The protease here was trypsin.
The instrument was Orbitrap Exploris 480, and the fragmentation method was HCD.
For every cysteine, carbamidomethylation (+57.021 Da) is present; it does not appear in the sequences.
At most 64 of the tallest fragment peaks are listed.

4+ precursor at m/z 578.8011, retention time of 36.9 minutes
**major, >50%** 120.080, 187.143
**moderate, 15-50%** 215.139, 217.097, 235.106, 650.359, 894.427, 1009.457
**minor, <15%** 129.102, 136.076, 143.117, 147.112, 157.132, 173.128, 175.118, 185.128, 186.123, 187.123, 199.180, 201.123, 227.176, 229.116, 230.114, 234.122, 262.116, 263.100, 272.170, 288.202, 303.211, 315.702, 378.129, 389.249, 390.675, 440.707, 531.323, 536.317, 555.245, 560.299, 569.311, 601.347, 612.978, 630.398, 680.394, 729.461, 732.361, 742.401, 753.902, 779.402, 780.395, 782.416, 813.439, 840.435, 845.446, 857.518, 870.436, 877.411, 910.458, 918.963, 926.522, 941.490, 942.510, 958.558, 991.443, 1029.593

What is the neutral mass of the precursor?
Mass (neutral) 2311.175 Da, computed as (m/z − 1.00728) × 4.

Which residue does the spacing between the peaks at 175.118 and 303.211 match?
The peaks are 128.093 apart, matching lysine (K) with residue mass 128.095.

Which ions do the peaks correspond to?
175.118 is y(1), 303.211 is y(2), 531.323 is y(4), 630.398 is y(5), 315.702 is y(5)(2+), 729.461 is y(6), 857.518 is y(7), 958.558 is y(8), 1029.593 is y(9), 870.436 is y(16)(2+), 918.963 is y(17)(2+), 612.978 is y(17)(3+), 215.139 is b(2), 910.458 is y(17)-17(2+), 187.143 is a(2), 157.132 is IA-28 internal, 185.128 is IA internal, 201.123 is VE-28 internal, 229.116 is VE internal, 230.114 is TQ internal, 234.122 is FN-28 internal, 262.116 is FN internal, 120.080 is F immonium

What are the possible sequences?
1. TLFNPGCDHAGIATQVVVEKR [99%]

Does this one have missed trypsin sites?
Missed cleavages: 1; C-terminal to K20.

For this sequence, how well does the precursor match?
With a calculated m/z of 578.8009, the error comes to +0.4 ppm.

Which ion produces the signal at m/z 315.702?
Ion y(5)(2+) is the peak at m/z 315.702: the last 5 residues (VVEKR), charge 2+.